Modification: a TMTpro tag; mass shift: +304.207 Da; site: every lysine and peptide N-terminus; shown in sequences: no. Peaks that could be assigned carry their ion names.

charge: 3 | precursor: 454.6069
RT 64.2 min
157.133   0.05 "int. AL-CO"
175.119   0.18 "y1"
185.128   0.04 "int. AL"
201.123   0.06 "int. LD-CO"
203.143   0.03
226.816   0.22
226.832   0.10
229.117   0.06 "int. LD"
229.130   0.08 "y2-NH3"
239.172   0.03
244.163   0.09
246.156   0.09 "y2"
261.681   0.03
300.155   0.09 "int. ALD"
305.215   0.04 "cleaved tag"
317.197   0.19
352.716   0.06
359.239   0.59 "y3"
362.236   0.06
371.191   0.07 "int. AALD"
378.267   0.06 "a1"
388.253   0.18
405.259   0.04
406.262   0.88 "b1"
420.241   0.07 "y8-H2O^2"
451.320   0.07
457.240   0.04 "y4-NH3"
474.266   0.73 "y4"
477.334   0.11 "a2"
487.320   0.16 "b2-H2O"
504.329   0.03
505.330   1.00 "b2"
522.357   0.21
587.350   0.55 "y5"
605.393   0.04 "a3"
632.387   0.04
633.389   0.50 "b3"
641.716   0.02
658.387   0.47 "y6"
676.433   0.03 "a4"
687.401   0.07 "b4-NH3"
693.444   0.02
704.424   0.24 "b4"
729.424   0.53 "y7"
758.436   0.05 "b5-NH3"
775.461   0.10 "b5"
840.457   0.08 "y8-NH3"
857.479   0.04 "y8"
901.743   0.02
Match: TVQAALDIAR (99%)
Mods: only the fixed ones
Molecular formula: C53[13C]7H105N15[15N]2O18
Intensity explained: 83%
Residues whose order the peaks leave open: none

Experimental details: The peptides result from digestion with trypsin. The experiment used Orbitrap Fusion Lumos as its mass spectrometer.